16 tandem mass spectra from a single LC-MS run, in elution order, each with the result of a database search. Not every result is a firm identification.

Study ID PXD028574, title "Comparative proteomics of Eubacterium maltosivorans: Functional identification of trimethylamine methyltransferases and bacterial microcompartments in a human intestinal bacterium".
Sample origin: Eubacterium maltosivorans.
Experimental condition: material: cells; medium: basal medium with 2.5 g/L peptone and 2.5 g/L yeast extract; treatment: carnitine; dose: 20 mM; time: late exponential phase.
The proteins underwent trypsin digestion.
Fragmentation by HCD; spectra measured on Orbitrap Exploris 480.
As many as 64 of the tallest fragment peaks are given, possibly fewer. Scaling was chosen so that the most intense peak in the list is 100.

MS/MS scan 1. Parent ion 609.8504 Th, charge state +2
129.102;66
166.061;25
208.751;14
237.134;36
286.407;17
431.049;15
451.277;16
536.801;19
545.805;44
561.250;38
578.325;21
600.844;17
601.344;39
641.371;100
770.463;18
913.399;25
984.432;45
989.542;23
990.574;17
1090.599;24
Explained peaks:
641.371: y6
989.542: y9
1090.599: y10
545.805: y10++
578.325: b5
536.801: y10-H2O++
600.844: precursor-H2O++
601.344: precursor-NH3++
Possible sequences: {"KTGYKPNAIAR": 0.90}
Share of listed intensity explained: 46% | Bond coverage: 3 of 10 | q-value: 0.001 | Order not shown by the fragments: G3-K5, P6-R11

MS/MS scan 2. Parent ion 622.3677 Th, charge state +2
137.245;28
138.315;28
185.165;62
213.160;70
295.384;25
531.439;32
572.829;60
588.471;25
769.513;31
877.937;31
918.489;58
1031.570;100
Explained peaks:
918.489: y8
1031.570: y9
572.829: y10++
213.160: b2
185.165: a2
Possible sequences: {"VLIDDDGKIKK": 0.90}
Share of listed intensity explained: 64% | Bond coverage: 3 of 10 | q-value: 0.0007 | Order not shown by the fragments: D4-K11

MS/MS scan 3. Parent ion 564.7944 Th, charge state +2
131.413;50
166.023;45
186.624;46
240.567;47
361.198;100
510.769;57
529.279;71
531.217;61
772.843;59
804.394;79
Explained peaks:
361.198: y2
804.394: y6
529.279: y9++
Possible sequences: {"APGVAKEDWR": 0.90}
Share of listed intensity explained: 41% | Bond coverage: 3 of 9 | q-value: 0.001 | Order not shown by the fragments: P2-V4, A5-D8, W9-R10

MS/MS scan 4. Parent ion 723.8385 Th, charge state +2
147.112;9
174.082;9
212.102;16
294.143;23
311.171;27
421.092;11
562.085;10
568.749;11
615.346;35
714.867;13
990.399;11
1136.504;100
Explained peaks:
147.112: y1
1136.504: y9
212.102: b2
311.171: b3
294.143: b3-NH3
Possible sequences: {"NPVPMTREEMDK": 0.90}
Share of listed intensity explained: 64% | Bond coverage: 3 of 11 | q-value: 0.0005 | Order not shown by the fragments: N1-P2, P4-D11

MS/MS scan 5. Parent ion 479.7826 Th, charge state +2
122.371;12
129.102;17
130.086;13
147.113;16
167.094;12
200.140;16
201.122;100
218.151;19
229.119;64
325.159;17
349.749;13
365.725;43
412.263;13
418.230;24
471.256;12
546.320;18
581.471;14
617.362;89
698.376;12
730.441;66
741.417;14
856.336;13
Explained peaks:
147.113: y1
218.151: y2
418.230: y4
546.320: y5
617.362: y6
730.441: y7
365.725: y7++
229.119: b2
741.417: b7
129.102: y1-H2O
130.086: y1-NH3
200.140: y2-H2O
201.122: a2
Possible sequences: {"DLLAKAEAK": 0.99}
Share of listed intensity explained: 81% | Bond coverage: 6 of 8 | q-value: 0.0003 | Order not shown by the fragments: D1-L2, A6-E7

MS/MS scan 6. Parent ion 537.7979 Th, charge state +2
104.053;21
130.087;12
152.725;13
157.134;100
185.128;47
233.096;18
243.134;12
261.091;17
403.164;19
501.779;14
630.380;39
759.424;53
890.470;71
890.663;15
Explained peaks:
630.380: y6
759.424: y7
890.470: y8
185.128: b2
130.087: y1-NH3
157.134: a2
233.096: internal ME-CO
243.134: internal IE
261.091: internal ME
403.164: internal MEAA
104.053: imm(M)
Possible sequences: {"AIMEAAIEVK": 0.90}
Share of listed intensity explained: 91% | Bond coverage: 3 of 9 | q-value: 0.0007 | Order not shown by the fragments: A1-I2, A5-K10

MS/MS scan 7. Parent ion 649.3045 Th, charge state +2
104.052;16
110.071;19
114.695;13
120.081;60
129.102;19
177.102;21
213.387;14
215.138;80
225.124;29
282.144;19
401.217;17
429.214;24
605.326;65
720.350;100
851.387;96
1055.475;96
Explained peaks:
605.326: y5
720.350: y6
851.387: y7
1055.475: y9
225.124: b2-H2O
282.144: b3-H2O
429.214: b4-H2O
215.138: a2
104.052: imm(M)
120.081: imm(F)
Possible sequences: {"ELGFMDSTIER": 0.90}
Share of listed intensity explained: 85% | Bond coverage: 4 of 10 | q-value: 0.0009 | Order not shown by the fragments: E1-L2, G3-F4, S7-R11

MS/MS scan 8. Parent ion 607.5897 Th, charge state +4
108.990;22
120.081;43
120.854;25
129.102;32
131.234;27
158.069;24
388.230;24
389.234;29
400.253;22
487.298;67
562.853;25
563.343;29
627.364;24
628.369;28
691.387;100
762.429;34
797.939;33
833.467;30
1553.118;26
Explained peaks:
388.230: y3
487.298: y4
691.387: y6
762.429: y7
833.467: y8
797.939: b15++
400.253: internal IGKT
120.081: imm(F)
Possible sequences: {"KIATDIGKTPVQVNEAAGFVVNR": 0.60}

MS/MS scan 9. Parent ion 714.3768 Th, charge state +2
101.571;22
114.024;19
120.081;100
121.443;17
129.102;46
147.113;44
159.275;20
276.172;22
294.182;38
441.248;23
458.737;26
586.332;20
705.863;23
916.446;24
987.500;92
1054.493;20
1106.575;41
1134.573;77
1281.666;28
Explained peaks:
147.113: y1
294.182: y2
441.248: y3
586.332: b5
458.737: b8++
987.500: b9
1134.573: b10
129.102: y1-H2O
276.172: y2-H2O
1106.575: a10
705.863: precursor-NH3++
120.081: imm(F)
Possible sequences: {"RTNTIMQAAFFK": 0.90}
Share of listed intensity explained: 79% | Bond coverage: 5 of 11 | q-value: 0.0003 | Order not shown by the fragments: R1-I5, M6-A8

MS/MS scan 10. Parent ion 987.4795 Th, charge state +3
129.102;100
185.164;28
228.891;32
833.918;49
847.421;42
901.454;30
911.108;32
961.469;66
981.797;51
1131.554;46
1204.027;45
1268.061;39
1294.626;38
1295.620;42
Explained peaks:
847.421: y8
961.469: y9
1131.554: y11
1294.626: y12
1295.620: b11
833.918: b14++
185.164: a2
981.797: precursor-NH3+++
Possible sequences: {"VLTLKDMYDTDEKNYGLNGSATQVER": 0.60}

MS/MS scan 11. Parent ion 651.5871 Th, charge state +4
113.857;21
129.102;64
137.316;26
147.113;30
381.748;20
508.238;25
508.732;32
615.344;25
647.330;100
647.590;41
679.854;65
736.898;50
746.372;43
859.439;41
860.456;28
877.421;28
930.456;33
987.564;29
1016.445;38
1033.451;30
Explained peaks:
147.113: y1
746.372: y7
859.439: y8
987.564: y9
615.344: y11++
679.854: y12++
1033.451: b8
129.102: y1-H2O
1016.445: b8-NH3
508.238: b8-H2O++
508.732: b8-NH3++
647.330: precursor-NH3++++
Possible sequences: {"QYRVQQDDVIEIEKLNLEDGAK": 0.90}
Share of listed intensity explained: 68% | Bond coverage: 7 of 21 | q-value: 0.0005 | Order not shown by the fragments: Q1-D8, V9-I10, I12-E13, N16-A21

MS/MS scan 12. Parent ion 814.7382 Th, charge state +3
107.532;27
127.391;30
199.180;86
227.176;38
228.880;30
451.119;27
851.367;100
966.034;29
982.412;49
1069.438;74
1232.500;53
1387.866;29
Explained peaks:
851.367: y7
982.412: y8
1069.438: y9
1232.500: y10
227.176: b2
199.180: a2
Possible sequences: {"LIDKDGKILDVYSMGFNNEDR": 0.90}
Share of listed intensity explained: 70% | Bond coverage: 5 of 20 | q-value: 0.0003 | Order not shown by the fragments: D3-V11, G15-R21

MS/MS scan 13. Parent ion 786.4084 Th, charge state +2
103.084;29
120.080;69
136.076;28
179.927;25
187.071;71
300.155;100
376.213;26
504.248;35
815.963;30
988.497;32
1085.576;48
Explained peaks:
504.248: y4
988.497: y9
1085.576: y10
120.080: imm(F)
Possible sequences: {"EPFIPGVNTIPEMK": 0.60}

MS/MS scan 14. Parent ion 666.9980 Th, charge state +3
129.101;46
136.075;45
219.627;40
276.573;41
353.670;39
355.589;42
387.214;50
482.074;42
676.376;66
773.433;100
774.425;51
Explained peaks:
676.376: y6
773.433: y7
387.214: y7++
136.075: imm(Y)
Possible sequences: {"LSFEEGVDSYVPYAGPLR": 0.60}

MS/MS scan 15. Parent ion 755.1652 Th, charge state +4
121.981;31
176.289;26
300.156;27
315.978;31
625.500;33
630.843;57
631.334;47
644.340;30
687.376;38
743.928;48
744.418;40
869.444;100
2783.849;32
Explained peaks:
644.340: y11++
630.843: b13++
687.376: b14++
743.928: b15++
300.156: internal ADI
Possible sequences: {"HKGVISPVAGQADILLMPNLQAGNIFWK": 0.60}

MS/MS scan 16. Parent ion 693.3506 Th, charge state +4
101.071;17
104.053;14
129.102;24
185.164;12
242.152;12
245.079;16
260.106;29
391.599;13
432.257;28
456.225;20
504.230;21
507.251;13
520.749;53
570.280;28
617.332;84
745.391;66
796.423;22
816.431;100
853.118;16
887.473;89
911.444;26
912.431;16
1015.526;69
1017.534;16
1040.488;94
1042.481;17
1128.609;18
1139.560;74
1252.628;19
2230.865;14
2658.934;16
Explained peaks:
432.257: y4
617.332: y6
745.391: y7
816.431: y8
887.473: y9
1015.526: y10
1128.609: y11
796.423: b8
911.444: b9
456.225: b9++
1040.488: b10
520.749: b10++
1139.560: b11
570.280: b11++
1252.628: b12
101.071: a2
245.079: internal ED
260.106: internal GCV
104.053: imm(M)
Possible sequences: {"AGVKPEDVDEVLMGCVLQAAQGQSVAR": 0.90}
Share of listed intensity explained: 82% | Bond coverage: 12 of 26 | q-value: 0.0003 | Order not shown by the fragments: A1-V8, M13-V16, G22-Q23, S24-R27